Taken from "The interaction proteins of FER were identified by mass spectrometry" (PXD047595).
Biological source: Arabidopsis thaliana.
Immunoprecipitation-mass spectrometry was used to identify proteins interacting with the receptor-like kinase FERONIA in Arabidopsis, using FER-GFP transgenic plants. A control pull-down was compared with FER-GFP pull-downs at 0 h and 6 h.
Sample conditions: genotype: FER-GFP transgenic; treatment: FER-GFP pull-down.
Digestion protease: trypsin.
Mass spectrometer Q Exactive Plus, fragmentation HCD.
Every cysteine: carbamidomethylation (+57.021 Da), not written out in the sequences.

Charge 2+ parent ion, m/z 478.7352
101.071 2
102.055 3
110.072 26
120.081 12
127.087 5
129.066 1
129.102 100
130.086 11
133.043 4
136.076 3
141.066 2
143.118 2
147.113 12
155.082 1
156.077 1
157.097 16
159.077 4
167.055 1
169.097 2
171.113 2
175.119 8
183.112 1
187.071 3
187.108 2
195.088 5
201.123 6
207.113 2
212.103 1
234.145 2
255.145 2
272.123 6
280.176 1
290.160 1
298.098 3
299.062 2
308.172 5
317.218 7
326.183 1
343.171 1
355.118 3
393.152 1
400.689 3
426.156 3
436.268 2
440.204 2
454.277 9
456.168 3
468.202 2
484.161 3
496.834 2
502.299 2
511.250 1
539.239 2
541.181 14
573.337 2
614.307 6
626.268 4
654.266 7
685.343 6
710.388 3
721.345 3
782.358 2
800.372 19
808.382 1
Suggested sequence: GVDACHGIK (high)
Modified residues: only the fixed ones; Monoisotopic mass: 955.4546 Da; Share of listed intensity explained: 71%; Bond coverage: 6 of 8; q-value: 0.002; Precursor neutral mass: 955.456 Da; Peptide ends: one end was not made by the enzyme
Annotated peaks: 129.102 a2, 110.072 imm. H, 800.372 y7, 157.097 b2, 147.113 y1, 130.086 y1-NH3, 454.277 y4, 317.218 y3, 685.343 y6, 272.123 b3, 614.307 y5, 195.088 internal HG, 308.172 internal HGI, 159.077 internal DA-CO, 133.043 imm. C(cam), 355.118 internal CHG, 484.161 internal DACH, 400.689 y7++, 426.156 internal ACHG, 298.098 internal CH, 187.071 internal DA, 782.358 y7-H2O, 436.268 y4-H2O, 171.113 internal GI, 143.118 internal GI-CO, 468.202 internal CHGI, 343.171 y6++